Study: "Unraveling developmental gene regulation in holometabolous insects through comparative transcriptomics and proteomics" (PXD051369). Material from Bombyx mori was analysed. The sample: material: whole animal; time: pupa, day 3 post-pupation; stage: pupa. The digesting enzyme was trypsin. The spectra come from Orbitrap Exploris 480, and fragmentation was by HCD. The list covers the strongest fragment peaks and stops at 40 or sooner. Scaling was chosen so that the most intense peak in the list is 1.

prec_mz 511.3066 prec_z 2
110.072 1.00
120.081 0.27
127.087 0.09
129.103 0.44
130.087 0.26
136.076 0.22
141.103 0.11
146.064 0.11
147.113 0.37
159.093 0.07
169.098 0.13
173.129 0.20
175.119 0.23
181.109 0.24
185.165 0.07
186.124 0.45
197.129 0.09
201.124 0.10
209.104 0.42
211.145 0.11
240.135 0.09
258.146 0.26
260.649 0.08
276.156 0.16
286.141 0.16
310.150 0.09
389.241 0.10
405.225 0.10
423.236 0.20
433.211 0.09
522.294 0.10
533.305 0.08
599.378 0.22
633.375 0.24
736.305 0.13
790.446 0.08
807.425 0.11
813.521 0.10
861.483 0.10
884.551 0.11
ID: HATLPLLEK [99%]
Modifications: none
Molecular formula: C47H80N12O13
Monoisotopic mass: 1020.5968 Da
Precursor mass error: +1.8 ppm
Annotated peaks:
- 147.11: y1 +K
- 276.16: y2 +E
- 389.24: y3 +L
- 599.38: y5 +PL
- 884.55: y8 +ATL
- 209.10: b2 +HA
- 310.15: b3 +T
- 423.24: b4 +L
- 260.65: b5^2 +P
- 633.38: b6 +L
- 129.10: y1-H2O
- 130.09: y1-NH3
- 258.15: y2-H2O
- 405.23: b4-H2O
- 181.11: a2
- 211.15: internal LP
- 110.07: imm(H)